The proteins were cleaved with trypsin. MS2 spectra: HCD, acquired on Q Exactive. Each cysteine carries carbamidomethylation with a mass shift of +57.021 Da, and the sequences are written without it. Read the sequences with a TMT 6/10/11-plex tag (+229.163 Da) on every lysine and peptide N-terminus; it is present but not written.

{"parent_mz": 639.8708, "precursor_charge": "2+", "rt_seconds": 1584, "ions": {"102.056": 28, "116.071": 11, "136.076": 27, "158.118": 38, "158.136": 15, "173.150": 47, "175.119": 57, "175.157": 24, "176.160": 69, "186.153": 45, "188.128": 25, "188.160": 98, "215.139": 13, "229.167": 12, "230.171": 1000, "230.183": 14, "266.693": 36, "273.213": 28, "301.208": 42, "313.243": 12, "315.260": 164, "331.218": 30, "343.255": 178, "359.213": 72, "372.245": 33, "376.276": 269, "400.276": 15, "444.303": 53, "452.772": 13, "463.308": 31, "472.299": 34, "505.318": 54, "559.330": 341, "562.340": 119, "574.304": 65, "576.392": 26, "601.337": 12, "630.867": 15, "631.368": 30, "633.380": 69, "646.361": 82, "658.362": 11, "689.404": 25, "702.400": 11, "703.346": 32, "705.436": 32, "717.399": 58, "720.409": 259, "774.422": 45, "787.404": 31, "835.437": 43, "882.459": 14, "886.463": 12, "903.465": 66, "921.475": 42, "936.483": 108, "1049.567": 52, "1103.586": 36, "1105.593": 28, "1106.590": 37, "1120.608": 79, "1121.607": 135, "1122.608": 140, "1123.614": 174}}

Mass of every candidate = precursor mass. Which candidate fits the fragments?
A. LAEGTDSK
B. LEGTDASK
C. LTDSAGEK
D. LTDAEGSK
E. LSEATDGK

C: LTDSAGEK.

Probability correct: 99%
Ions assigned: 376.276 -> y1 +K | 505.318 -> y2 +E | 562.340 -> y3 +G | 633.380 -> y4 +A | 720.409 -> y5 +S | 835.437 -> y6 +D | 936.483 -> y7 +T | 343.255 -> b1 +L | 444.303 -> b2 +T | 559.330 -> b3 +D | 646.361 -> b4 +S | 717.399 -> b5 +A | 774.422 -> b6 +G | 903.465 -> b7 +E | 702.400 -> y5-H2O | 315.260 -> a1 | 689.404 -> a5 | 630.867 -> p-H2O²⁺ | 102.056 -> imm E | 230.171 -> cleaved tag